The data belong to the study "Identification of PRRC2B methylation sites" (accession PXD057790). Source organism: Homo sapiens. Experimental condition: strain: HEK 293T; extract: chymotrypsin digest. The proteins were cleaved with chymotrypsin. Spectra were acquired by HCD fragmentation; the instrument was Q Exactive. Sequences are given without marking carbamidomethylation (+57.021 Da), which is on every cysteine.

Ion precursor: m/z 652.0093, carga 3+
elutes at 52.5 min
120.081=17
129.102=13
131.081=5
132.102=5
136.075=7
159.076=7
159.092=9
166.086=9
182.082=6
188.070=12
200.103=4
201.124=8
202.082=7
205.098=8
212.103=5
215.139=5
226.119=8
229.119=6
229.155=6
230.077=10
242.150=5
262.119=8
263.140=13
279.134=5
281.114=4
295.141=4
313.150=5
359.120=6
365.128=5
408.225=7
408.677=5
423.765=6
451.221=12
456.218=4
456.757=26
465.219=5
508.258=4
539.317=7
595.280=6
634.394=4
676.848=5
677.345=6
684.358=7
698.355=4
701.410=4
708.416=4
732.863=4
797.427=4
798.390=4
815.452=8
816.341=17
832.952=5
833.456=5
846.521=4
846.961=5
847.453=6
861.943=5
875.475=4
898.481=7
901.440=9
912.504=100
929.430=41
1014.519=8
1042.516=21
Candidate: SAEERDQLLPNLRAVGW - almost certain
Modified residues: none
Elemental formula: C85H136N26O27
Explained intensity: 55%
Cleavages seen: 9 of 16
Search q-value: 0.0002
Source protein: Pterin-4-alpha-carbinolamine dehydratase (PCBD1, P61457)
Location: 9-25
Observed mass: 1953.006 Da
Marked peaks:
120.081=17 [none]
129.102=13 [none]
131.081=5 [a2]
132.102=5 [none]
136.075=7 [none]
159.076=7 [b2]
159.092=9 [Imm-W]
166.086=9 [none]
182.082=6 [none]
188.070=12 [none]
200.103=4 [none]
201.124=8 [none]
202.082=7 [none]
205.098=8 [y1]
212.103=5 [PN internal]
215.139=5 [none]
226.119=8 [none]
229.119=6 [none]
229.155=6 [none]
230.077=10 [none]
242.150=5 [QL internal]
262.119=8 [y2]
263.140=13 [none]
279.134=5 [none]
281.114=4 [none]
295.141=4 [none]
313.150=5 [none]
359.120=6 [none]
365.128=5 [none]
408.225=7 [y7(2+)]
408.677=5 [b7(2+)]
423.765=6 [none]
451.221=12 [none]
456.218=4 [b8-H2O(2+)]
456.757=26 [y8(2+)]
465.219=5 [b8(2+)]
508.258=4 [none]
539.317=7 [none]
595.280=6 [none]
634.394=4 [none]
676.848=5 [none]
677.345=6 [none]
684.358=7 [none]
698.355=4 [none]
701.410=4 [y6]
708.416=4 [none]
732.863=4 [none]
797.427=4 [b14(2+)]
798.390=4 [none]
815.452=8 [y7]
816.341=17 [b7]
832.952=5 [none]
833.456=5 [none]
846.521=4 [none]
846.961=5 [b15(2+)]
847.453=6 [none]
861.943=5 [none]
875.475=4 [b16(2+)]
898.481=7 [y15(2+)]
901.440=9 [a8]
912.504=100 [y8]
929.430=41 [b8]
1014.519=8 [a9]
1042.516=21 [b9]